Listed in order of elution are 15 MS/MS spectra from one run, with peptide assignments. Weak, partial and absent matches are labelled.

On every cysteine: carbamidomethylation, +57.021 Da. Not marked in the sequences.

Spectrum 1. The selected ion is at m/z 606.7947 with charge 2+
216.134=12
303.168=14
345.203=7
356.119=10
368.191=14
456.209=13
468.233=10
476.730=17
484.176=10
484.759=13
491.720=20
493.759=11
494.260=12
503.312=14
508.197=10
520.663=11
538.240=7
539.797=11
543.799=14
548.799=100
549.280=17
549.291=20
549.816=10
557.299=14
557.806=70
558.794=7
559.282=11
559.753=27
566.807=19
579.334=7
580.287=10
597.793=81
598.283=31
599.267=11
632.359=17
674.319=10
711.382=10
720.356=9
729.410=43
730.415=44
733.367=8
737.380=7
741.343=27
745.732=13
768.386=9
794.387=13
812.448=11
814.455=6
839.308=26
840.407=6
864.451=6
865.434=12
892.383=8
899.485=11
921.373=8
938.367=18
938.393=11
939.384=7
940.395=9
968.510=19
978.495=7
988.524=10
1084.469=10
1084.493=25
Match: KSST[+79.9663]PEEVKK
Confidence: high, 90%
Close rivals: KSS[+79.9663]TPEEVKK (very low, 5%)
Too few site-determining ions to place the modification firmly.
Formula: C48H86N13O21P
Mass error: -4.2 ppm
Protein match: Cofilin-1 (CFL1, P23528)
Location: 22-31
Peaks accounted for, assuming the first: 216.134 [b2], 303.168 [b3], 484.176 [b4], 484.759 [b9-H3PO4++], 493.759 [y9-H3PO4++], 494.260 [y9-H3PO4++ isotope], 503.312 [y4], 557.806 [precursor-H3PO4++], 597.793 [precursor-H2O++], 598.283 [precursor-NH3++], 632.359 [y5], 729.410 [y6], 741.343 [b7-H3PO4], 812.448 [y7-H3PO4], 839.308 [b7], 840.407 [b8-H3PO4], 899.485 [y8-H3PO4], 921.373 [b8-NH3], 938.393 [b8], 968.510 [b9-H3PO4], 1084.493 [y9]

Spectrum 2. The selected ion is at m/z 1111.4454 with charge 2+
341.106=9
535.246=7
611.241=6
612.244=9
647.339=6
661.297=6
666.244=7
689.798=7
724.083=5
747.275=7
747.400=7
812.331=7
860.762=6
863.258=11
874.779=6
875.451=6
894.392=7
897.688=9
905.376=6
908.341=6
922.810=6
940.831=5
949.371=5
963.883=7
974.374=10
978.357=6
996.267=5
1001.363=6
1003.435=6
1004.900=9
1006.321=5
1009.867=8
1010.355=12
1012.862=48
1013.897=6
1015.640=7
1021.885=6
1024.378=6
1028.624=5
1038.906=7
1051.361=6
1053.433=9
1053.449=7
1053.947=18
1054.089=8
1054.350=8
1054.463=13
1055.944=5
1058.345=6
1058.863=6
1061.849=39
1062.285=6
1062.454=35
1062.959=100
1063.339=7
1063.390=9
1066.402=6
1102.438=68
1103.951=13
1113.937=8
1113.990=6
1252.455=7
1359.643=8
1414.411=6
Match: EAHS[+79.9663]DENPSEGDGAVNKEEK
Confidence: low, 60%
Peaks accounted for: 647.339 [y5], 863.258 [b7], 949.371 [b9-H3PO4], 1062.454 [precursor-H3PO4++], 1102.438 [precursor-H2O++], 1359.643 [y13]

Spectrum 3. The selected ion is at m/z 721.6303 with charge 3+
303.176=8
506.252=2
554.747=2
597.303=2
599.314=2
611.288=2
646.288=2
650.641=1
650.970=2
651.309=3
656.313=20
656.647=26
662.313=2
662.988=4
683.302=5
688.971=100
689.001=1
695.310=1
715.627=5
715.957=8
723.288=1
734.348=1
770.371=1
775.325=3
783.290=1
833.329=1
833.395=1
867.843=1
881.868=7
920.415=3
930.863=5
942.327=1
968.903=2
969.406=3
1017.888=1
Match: KGNEAVAS[+79.9663]RDLS[+79.9663]ENNDQR
Confidence: high, 90%
Formula: C78H133N29O39P2
Mass error: -4.6 ppm
Protein match: Golgi membrane protein 1 (GOLM1, Q8NBJ4)
Location: 180-197
Peaks accounted for: 303.176 [y2], 554.747 [b10++], 599.314 [b6], 611.288 [b11++], 646.288 [y5], 688.971 [precursor-H3PO4+++], 715.627 [precursor-H2O+++], 715.957 [precursor-NH3+++], 775.325 [y6], 867.843 [y14++], 881.868 [b16-H3PO4++], 930.863 [b16++], 942.327 [y7], 968.903 [y17-H3PO4++], 969.406 [y17-H3PO4++ isotope], 1017.888 [y17++]

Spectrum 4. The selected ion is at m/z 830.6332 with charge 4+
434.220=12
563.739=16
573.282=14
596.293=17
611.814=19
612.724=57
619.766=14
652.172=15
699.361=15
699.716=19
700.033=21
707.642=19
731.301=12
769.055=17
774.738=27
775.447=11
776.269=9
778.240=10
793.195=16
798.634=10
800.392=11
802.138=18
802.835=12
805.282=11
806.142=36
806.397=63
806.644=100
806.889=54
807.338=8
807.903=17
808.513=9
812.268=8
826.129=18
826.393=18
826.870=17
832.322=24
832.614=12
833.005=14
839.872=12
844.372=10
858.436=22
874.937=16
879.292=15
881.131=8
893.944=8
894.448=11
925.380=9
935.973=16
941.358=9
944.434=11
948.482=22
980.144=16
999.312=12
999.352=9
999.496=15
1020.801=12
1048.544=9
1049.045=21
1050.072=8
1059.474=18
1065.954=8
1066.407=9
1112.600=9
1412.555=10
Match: GSAS[+79.9663]PHKSS[+79.9663]PQPLVATPSQHHQQQQQQIK
Confidence: low, 50%
Close rivals: GS[+79.9663]ASPHKSS[+79.9663]PQPLVATPSQHHQQQQQQIK (very low, 10%); GSAS[+79.9663]PHKS[+79.9663]SPQPLVATPSQHHQQQQQQIK (very low, 10%); GS[+79.9663]AS[+79.9663]PHKSSPQPLVATPSQHHQQQQQQIK (very low, 5%)
Too few site-determining ions to place the modification firmly.
Peaks accounted for, assuming the first: 563.739 [b11-H3PO4++], 596.293 [y15+++], 612.724 [b11++], 699.361 [y18+++], 802.835 [b15++], 806.142 [precursor-H3PO4++++], 806.397 [precursor-H3PO4++++ isotope], 806.644 [precursor-H3PO4++++ 2nd isotope], 806.889 [precursor-H3PO4++++ 3rd isotope], 807.338 [b22+++], 807.903 [y13++], 826.129 [precursor-H2O++++], 826.393 [precursor-NH3++++], 832.322 [b8], 844.372 [b16-H2O++], 858.436 [y14++], 893.944 [y15++], 894.448 [y15++ isotope], 999.352 [b9], 1020.801 [b27+++], 1048.544 [y18++], 1049.045 [y18++ isotope], 1112.600 [y19++]

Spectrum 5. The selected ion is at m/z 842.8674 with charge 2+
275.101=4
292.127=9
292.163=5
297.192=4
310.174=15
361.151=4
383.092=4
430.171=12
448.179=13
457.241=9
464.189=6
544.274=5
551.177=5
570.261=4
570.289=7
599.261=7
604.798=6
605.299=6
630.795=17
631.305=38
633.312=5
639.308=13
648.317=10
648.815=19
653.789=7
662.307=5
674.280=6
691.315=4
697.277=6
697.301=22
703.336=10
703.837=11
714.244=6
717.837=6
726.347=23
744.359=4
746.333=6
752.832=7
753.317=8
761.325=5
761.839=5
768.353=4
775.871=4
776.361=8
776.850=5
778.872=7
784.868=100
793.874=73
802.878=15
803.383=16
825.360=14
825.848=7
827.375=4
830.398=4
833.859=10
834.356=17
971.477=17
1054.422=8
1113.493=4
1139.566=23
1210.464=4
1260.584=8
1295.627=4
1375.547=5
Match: YQSS[+79.9663]PAKPDSSFYK
Confidence: very high, 98%
Formula: C73H106N17O27P
Mass error: +1.2 ppm
Protein match: Band 3 anion transport protein (SLC4A1, P02730)
Location: 347-360
Peaks accounted for: 275.101 [b2-NH3], 292.127 [b2], 292.163 [y2-H2O], 297.192 [PAK internal], 310.174 [y2], 361.151 [b3-H2O], 383.092 [QSS[+79.9663] internal], 448.179 [b4-H3PO4], 457.241 [y3], 464.189 [S[+79.9663]PAK internal], 544.274 [y4], 570.289 [y10++], 604.798 [y11-H3PO4++], 605.299 [y11-H3PO4++ isotope], 631.305 [y5], 648.317 [y12-H3PO4++], 653.789 [y11++], 697.277 [PDSSFY internal], 697.301 [y12++], 714.244 [b6], 744.359 [b7-H3PO4], 746.333 [y6], 761.325 [y13++], 793.874 [precursor-H3PO4++], 833.859 [precursor-H2O++], 834.356 [precursor-NH3++], 971.477 [y8], 1054.422 [b9], 1139.566 [y10], 1210.464 [b11-H2O], 1295.627 [y12-H3PO4], 1375.547 [b12]

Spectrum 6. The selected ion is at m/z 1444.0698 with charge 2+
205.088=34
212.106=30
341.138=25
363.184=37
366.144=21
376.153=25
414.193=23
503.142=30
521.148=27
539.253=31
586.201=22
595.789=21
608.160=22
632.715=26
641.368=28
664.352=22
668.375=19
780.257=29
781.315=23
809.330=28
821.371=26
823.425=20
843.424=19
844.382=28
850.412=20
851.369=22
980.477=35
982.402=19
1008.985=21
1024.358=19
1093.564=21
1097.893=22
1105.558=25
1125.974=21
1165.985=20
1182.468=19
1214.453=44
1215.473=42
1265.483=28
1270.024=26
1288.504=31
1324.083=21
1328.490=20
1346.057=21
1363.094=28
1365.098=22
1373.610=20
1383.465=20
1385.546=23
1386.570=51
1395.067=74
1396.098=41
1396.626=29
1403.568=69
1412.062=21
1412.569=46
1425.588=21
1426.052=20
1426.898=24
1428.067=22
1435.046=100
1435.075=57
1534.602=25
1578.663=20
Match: ETQTPLATHQS[+79.9663]EEDEEDEEM[+15.9949]VESK
Confidence: very low, 35%
Close rivals: ETQTPLAT[+79.9663]HQSEEDEEDEEM[+15.9949]VESK (very low, 15%); ETQT[+79.9663]PLATHQSEEDEEDEEM[+15.9949]VESK (very low, 5%)
Too few site-determining ions to place the modification firmly.
Peaks accounted for, assuming the first: 363.184 [y3], 376.153 [EM[+15.9949]V internal], 539.253 [b5-H2O], 982.402 [y8], 1182.468 [y20-CH4SO++], 1214.453 [y20++], 1385.546 [b12-H2O], 1386.570 [b12-NH3], 1395.067 [precursor-H3PO4++], 1403.568 [b12], 1412.062 [precursor-CH4SO++], 1412.569 [precursor-CH4SO++ isotope], 1435.075 [precursor-H2O++]

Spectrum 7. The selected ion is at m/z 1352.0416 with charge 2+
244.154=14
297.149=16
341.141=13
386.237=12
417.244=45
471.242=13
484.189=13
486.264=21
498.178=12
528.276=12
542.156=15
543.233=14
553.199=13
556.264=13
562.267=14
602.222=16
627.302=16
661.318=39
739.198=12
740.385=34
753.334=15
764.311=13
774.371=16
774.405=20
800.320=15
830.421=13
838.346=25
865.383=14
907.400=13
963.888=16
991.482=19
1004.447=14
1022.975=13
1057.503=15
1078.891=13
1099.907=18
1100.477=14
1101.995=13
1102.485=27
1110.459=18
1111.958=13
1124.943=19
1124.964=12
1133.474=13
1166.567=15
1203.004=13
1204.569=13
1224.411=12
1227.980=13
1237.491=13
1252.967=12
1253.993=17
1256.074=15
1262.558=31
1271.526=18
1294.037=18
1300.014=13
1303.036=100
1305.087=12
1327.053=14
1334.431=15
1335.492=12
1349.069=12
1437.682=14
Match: SLGKDGS[+79.9663]LEDDEDEEDDLDEGVGGK
Confidence: moderate, 75%
Close rivals: S[+79.9663]LGKDGSLEDDEDEEDDLDEGVGGK (very low, 15%)
Too few site-determining ions to place the modification firmly.
Protein match: General transcription factor 3C polypeptide 1 (GTF3C1, Q12789)
Location: 1605-1629
Peaks accounted for, assuming the first: 386.237 [b4], 417.244 [y5], 528.276 [y6-H2O], 627.302 [b7-H3PO4], 661.318 [y7], 740.385 [b8-H3PO4], 774.405 [y8], 1004.447 [y10], 1133.474 [y11], 1203.004 [y23-H3PO4++], 1262.558 [y12], 1300.014 [y24-NH3++], 1303.036 [precursor-H3PO4++]

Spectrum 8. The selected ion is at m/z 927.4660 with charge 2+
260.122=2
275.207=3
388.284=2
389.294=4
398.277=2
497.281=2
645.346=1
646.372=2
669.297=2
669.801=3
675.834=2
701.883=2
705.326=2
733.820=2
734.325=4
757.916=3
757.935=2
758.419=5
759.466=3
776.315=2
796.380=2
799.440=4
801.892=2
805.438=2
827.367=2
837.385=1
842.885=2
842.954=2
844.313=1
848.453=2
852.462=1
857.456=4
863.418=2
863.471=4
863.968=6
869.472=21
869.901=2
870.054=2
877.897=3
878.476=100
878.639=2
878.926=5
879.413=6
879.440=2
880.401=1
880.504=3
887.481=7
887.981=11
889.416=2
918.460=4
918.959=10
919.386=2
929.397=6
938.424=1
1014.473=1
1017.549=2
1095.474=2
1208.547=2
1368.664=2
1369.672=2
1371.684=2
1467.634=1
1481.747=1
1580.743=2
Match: AST[+79.9663]LLRDEELEEIKK
Confidence: high, 90%
Close rivals: AS[+79.9663]TLLRDEELEEIKK (very low, 5%)
Too few site-determining ions to place the modification firmly.
Formula: C76H133N20O31P
Mass error: -0.5 ppm
Protein match: Calcineurin B homologous protein 1 (CHP1, Q99653)
Location: 5-19
Peaks accounted for, assuming the first: 275.207 [y2], 646.372 [y5], 669.297 [b11++], 669.801 [b11++ isotope], 705.326 [b6-NH3], 733.820 [b12++], 734.325 [b12++ isotope], 757.916 [y12++], 758.419 [y12++ isotope], 759.466 [y6], 799.440 [y13-H3PO4++], 805.438 [b14-H3PO4++], 837.385 [b7], 842.954 [y14-H3PO4++], 878.476 [precursor-H3PO4++], 918.460 [precursor-H2O++], 918.959 [precursor-NH3++], 1017.549 [y8], 1095.474 [b9], 1208.547 [b10], 1368.664 [b12-H3PO4], 1369.672 [b12-H3PO4 isotope], 1481.747 [b13-H3PO4]

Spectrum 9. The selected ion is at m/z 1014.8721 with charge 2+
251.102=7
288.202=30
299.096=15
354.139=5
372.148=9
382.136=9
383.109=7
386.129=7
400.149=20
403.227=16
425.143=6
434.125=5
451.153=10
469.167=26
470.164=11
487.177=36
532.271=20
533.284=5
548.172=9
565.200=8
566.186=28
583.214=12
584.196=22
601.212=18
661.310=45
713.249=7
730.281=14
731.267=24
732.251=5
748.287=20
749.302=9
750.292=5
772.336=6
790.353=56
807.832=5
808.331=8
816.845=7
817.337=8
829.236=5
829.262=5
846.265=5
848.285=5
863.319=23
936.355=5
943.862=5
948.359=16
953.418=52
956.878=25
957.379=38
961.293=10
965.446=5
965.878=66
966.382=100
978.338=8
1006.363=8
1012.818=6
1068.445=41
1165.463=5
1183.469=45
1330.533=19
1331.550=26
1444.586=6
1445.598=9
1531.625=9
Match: GSGDT[+79.9663]SNFDDYEEEDIR
Confidence: low, 60%
Close rivals: GS[+79.9663]GDTSNFDDYEEEDIR (very low, 30%); GSGDTS[+79.9663]NFDDYEEEDIR (very low, 10%)
Too few site-determining ions to place the modification firmly.
Protein match: cAMP-dependent protein kinase catalytic subunit beta (PRKACB, P22694)
Location: 321-337
Peaks accounted for, assuming the first: 288.202 [y2], 299.096 [b4-H2O], 400.149 [b5-H3PO4], 403.227 [y3], 487.177 [b6-H3PO4], 532.271 [y4], 601.212 [b7-H3PO4], 661.310 [y5], 748.287 [b8-H3PO4], 772.336 [y6-H2O], 790.353 [y6], 807.832 [y13-H3PO4++], 808.331 [y13-H3PO4++ isotope], 829.236 [b8-NH3], 846.265 [b8], 863.319 [b9-H3PO4], 953.418 [y7], 961.293 [b9], 965.878 [precursor-H3PO4++], 966.382 [precursor-H3PO4++ isotope], 978.338 [b10-H3PO4], 1006.363 [precursor-NH3++], 1068.445 [y8], 1165.463 [y9-H2O], 1183.469 [y9], 1330.533 [y10], 1444.586 [y11], 1445.598 [y11 isotope], 1531.625 [y12]

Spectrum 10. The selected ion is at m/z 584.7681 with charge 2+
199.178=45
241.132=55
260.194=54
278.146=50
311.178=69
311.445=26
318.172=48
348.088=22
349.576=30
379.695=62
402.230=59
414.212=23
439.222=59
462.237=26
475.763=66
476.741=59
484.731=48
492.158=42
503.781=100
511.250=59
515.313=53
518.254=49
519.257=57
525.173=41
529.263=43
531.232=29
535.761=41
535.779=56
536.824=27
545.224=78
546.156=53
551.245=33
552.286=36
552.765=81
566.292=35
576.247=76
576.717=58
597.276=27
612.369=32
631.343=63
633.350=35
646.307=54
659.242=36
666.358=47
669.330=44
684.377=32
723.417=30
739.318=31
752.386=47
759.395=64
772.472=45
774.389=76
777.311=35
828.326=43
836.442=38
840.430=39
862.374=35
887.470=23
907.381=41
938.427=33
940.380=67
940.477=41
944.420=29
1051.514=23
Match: M[+15.9949]PS[+79.9663]LEISAPK
Confidence: high, 90%
Formula: C47H82N11O19PS
Mass error: -2.6 ppm
Protein match: Neuroblast differentiation-associated protein AHNAK (AHNAK, Q09666)
Location: 4906-4915
Peaks accounted for: 402.230 [y4], 511.250 [y9++], 515.313 [y5], 525.173 [b4], 535.779 [precursor-H3PO4++], 576.247 [precursor-NH3++], 669.330 [b6-H3PO4], 907.381 [b8-H2O]

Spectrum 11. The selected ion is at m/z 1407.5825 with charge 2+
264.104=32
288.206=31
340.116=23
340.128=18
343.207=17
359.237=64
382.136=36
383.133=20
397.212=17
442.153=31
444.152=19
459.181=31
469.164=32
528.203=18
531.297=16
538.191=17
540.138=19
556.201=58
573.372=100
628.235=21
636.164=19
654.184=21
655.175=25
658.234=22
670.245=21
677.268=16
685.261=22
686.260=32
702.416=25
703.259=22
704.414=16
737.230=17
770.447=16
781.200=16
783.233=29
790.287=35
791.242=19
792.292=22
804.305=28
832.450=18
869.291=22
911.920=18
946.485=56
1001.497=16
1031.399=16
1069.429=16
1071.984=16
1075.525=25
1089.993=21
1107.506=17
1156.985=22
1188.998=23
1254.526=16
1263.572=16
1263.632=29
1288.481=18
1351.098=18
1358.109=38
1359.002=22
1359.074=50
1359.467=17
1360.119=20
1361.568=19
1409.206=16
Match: S[+79.9663]SSNESFSSNQSTESTQDEETLALR
Confidence: low, 40%
Close rivals: SSSNESFSSNQSTES[+79.9663]TQDEETLALR (very low, 30%); SSSNESFSSNQSTEST[+79.9663]QDEETLALR (very low, 5%)
Too few site-determining ions to place the modification firmly.
Peaks accounted for, assuming the first: 288.206 [y2], 359.237 [y3], 573.372 [y5], 654.184 [b6-H2O], 702.416 [y6], 946.485 [y8], 1071.984 [y19++]

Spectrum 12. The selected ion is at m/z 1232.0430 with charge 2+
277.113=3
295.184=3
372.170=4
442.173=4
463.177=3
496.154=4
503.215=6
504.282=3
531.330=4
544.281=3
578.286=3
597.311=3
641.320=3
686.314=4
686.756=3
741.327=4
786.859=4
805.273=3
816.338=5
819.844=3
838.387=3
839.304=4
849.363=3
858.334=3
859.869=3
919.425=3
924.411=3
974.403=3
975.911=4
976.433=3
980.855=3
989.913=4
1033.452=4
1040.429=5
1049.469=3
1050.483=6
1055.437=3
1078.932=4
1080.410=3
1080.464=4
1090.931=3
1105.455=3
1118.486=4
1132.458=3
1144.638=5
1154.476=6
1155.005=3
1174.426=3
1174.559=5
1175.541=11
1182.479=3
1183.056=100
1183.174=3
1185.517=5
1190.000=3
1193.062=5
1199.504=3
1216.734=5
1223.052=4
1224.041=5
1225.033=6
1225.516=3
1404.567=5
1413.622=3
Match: RDGS[+79.9663]SQQLQGYIPSNYVAEDR
Confidence: low, 45%
Close rivals: RDGSS[+79.9663]QQLQGYIPSNYVAEDR (very low, 10%)
Too few site-determining ions to place the modification firmly.
Peaks accounted for, assuming the first: 496.154 [b4], 741.327 [b7-H3PO4], 839.304 [b7], 849.363 [y7-NH3], 1033.452 [y9-NH3], 1050.483 [y9], 1183.056 [precursor-H3PO4++], 1223.052 [precursor-H2O++], 1413.622 [b12]

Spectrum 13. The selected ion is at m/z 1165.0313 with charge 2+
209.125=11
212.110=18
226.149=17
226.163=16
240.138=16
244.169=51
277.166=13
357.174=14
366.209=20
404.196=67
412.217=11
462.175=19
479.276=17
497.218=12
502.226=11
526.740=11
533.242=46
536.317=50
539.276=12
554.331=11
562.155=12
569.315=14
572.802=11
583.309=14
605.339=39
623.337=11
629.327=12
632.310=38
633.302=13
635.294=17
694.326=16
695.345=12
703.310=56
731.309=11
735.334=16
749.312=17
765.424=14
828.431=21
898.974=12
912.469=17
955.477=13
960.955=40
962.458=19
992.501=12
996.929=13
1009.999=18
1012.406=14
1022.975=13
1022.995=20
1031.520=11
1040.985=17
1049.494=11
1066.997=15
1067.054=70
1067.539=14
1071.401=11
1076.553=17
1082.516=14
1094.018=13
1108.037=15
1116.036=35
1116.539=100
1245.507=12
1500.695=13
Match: VAAS[+79.9663]PKS[+79.9663]PTAALNESLVECPK
Confidence: high, 85%
Formula: C93H159N25O38P2S
Mass error: +0.3 ppm
Protein match: Centrosomal protein of 55 kDa (CEP55, Q53EZ4)
Location: 422-442
Peaks accounted for: 244.169 [y2], 404.196 [y3], 533.242 [y4], 536.317 [b6-H3PO4], 632.310 [y5], 703.310 [b7-H3PO4], 749.312 [b14++], 960.955 [y17++], 1116.036 [precursor-H3PO4++]

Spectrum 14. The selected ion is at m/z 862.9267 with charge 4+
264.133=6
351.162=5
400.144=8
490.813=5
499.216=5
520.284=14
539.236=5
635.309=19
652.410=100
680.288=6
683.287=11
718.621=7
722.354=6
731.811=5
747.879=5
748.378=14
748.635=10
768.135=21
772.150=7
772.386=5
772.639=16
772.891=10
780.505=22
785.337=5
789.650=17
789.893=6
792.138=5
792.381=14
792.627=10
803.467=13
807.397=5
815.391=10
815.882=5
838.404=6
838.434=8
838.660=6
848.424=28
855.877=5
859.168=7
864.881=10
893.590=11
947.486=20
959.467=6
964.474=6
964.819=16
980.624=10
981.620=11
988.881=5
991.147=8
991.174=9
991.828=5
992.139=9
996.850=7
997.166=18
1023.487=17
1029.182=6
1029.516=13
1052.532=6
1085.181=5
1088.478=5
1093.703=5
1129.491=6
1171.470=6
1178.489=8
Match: VPS[+79.9663]PPPTGDDGGGGGREETPTEGGALSLKPGLPIR
Confidence: low, 55%
Close rivals: VPSPPPTGDDGGGGGREET[+79.9663]PTEGGALSLKPGLPIR (very low, 30%); VPSPPPT[+79.9663]GDDGGGGGREETPTEGGALSLKPGLPIR (very low, 5%)
Too few site-determining ions to place the modification firmly.
Protein match: Lipopolysaccharide-responsive and beige-like anchor protein (LRBA, P50851)
Location: 8-42
Peaks accounted for, assuming the first: 490.813 [y9++], 652.410 [y6], 780.505 [y7], 803.467 [y16++], 838.434 [precursor-H3PO4++++], 893.590 [y8], 964.474 [y30+++], 980.624 [y9], 981.620 [y9 isotope], 1029.182 [y32+++], 1029.516 [y32+++ isotope], 1093.703 [y10], 1129.491 [b25-H3PO4++], 1178.489 [b25++]

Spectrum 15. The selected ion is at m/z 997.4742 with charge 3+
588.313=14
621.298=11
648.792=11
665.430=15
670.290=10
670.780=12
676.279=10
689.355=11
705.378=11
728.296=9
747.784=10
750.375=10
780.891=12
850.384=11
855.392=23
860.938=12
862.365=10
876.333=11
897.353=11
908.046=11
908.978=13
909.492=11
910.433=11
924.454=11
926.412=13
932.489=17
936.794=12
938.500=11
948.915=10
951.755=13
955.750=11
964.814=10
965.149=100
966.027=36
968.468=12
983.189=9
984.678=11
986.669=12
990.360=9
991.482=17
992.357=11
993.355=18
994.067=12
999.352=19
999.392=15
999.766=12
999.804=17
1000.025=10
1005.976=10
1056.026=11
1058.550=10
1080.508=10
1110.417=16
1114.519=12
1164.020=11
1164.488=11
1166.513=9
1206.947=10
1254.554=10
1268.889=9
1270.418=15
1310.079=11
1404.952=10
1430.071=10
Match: SPFIEEQLHTVLEKS[+79.9663]PENS[+79.9663]PPVKPK
Confidence: high, 85%
Formula: C128H206N32O46P2
Mass error: -7.7 ppm
Protein match: Protein Shroom3 (SHROOM3, Q8TF72)
Location: 425-449
Peaks accounted for: 621.298 [y11-H3PO4++], 665.430 [y6], 670.290 [y11++], 689.355 [b12-NH3++], 855.392 [y14++], 860.938 [b15-H3PO4++], 964.814 [precursor-H3PO4+++], 968.468 [y24+++], 991.482 [precursor-H2O+++], 1080.508 [y18++], 1114.519 [b19-H3PO4++], 1310.079 [b22++]

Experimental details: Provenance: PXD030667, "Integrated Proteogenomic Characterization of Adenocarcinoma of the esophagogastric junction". Species of origin: Homo sapiens. The sample was digested using trypsin. Note that the instrument was autoflex.